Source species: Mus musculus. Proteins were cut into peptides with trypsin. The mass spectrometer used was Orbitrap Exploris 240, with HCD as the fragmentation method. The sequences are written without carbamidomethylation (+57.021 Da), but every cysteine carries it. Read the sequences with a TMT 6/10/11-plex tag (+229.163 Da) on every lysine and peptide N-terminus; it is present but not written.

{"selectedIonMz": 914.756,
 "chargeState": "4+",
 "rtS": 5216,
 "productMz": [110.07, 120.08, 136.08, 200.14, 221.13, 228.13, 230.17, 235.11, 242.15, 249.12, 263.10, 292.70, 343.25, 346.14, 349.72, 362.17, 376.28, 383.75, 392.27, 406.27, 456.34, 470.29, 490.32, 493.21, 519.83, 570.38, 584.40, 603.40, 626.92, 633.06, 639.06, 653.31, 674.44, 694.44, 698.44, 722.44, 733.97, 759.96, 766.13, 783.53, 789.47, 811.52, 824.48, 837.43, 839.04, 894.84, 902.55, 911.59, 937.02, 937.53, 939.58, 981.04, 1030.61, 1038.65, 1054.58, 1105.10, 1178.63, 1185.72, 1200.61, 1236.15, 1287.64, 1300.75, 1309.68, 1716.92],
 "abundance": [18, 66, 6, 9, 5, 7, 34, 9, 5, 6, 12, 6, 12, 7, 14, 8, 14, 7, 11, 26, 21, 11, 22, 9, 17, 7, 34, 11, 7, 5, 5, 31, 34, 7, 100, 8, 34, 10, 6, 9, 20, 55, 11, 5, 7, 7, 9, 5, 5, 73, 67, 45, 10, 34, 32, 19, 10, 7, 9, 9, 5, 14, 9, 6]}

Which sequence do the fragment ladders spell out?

A precursor at m/z 914.756 with charge 4+ means a neutral mass of 3654.995 Da.

y ladder, starting at 19.018 for water plus a proton, read from the C-terminus:
y1 376.28: +357.26 = K(+229.16)
y2 490.32: +114.04 = N
y3 603.40: +113.08 = L/I
y4 674.44: +71.04 = A
y5 789.47: +115.03 = D
y6 902.55: +113.08 = L/I
y7 1030.61: +128.06 = Q
What is left from the last y ion to MH+: 2625.39 = an unassigned stretch

b series read N-terminus first; origin at a proton (1.007):
b1 343.25: +342.24 = L/I with the terminal +229.16
b2 456.34: +113.09 = L/I
b3 584.40: +128.06 = Q
b4 698.44: +114.04 = N
b5 811.52: +113.08 = L/I
b6 939.58: +128.06 = Q
b7 1038.65: +99.07 = V
b8 1185.72: +147.07 = F
b9 1300.75: +115.03 = D

Across the two ladders, b 1300.75 to the complement of y 1030.61: 1325.65 = an unassigned stretch

These singly charged ions give only part of the sequence: LLQNLQVFD[gap 1325.65]QLDALNK. L is written for L/I.

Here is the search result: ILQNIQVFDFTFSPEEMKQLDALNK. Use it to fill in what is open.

1325.65: FTFSPEEMK[TMT6plex], 1325.653 by calculation
Peptide mass: 3654.994 Da (calculated).

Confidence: confident
Ions assigned: 376.28 (y1), 490.32 (y2), 603.40 (y3), 674.44 (y4), 789.47 (y5), 902.55 (y6), 1030.61 (y7), 694.44 (y8++), 759.96 (y9++), 824.48 (y10++), 937.53 (y12++), 981.04 (y13++), 1054.58 (y14++), 1105.10 (y15++), 1178.63 (y16++), 1236.15 (y17++), 1309.68 (y18++), 343.25 (b1), 456.34 (b2), 584.40 (b3), 698.44 (b4), 811.52 (b5), 939.58 (b6), 1038.65 (b7), 1185.72 (b8), 1300.75 (b9), 783.53 (a5), 911.59 (a6), 200.14 (int. NI-CO), 221.13 (int. FT-CO), 228.13 (int. NI), 235.11 (int. FS), 242.15 (int. LQ), 249.12 (int. FT), 263.10 (int. FD), 362.17 (int. VFD), 120.08 (Imm-F), 230.17 (intact tag)